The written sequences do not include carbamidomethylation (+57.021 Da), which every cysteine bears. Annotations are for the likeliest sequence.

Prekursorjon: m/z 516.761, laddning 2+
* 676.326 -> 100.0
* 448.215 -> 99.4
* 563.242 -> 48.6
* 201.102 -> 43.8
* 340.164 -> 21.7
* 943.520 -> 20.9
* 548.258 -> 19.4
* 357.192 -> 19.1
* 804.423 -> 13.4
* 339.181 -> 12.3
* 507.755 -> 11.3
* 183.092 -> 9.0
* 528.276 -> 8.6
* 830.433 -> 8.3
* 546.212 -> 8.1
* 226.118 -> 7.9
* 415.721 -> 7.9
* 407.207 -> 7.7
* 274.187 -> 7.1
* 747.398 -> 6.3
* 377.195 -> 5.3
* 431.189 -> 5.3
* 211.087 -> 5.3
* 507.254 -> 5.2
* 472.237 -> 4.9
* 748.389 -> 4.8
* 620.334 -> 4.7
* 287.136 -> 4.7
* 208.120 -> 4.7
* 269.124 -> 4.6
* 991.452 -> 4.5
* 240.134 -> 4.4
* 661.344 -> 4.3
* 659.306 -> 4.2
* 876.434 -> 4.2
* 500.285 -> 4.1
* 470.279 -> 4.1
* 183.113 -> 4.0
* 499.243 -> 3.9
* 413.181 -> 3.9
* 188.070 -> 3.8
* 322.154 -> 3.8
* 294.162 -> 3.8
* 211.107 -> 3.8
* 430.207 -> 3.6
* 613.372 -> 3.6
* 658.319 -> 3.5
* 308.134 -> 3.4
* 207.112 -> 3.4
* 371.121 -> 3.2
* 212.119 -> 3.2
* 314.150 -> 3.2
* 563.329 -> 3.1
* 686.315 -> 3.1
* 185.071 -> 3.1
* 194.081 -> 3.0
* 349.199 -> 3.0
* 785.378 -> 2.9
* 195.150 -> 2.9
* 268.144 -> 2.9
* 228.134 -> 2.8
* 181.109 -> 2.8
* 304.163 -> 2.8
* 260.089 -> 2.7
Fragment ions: y2 +ER 304.16, y4 +GS 448.22, y5 +D 563.24, y6 +I 676.33, y7 +K 804.42, b2 +[+42.0106]-WK 357.19, b3 +I 470.28, y2-NH3 287.14, y4-H2O 430.21, y4-NH3 431.19, y5-NH3 546.21, y6-H2O 658.32, y6-NH3 659.31, b2-H2O 339.18, b2-NH3 340.16, a1 201.10, p-H2O++ 507.76, internal-DGS 260.09
Top candidate: [+42.0106]-WKIDGSER (fairly confident, 85%); or something else (doubtful, 15%)
PTMs: acetylation on the N-terminus | Chemical formula: C45H69N13O15 | Calculated monoisotopic mass: 1031.5036 Da | Explained intensity: 63% | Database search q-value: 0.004 | Precursor neutral mass: 1031.507 Da | Order not fixed by the main ion series: G5-S6, E7-R8

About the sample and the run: The proteins were cleaved with trypsin. Spectra from Q Exactive, fragmentation method HCD.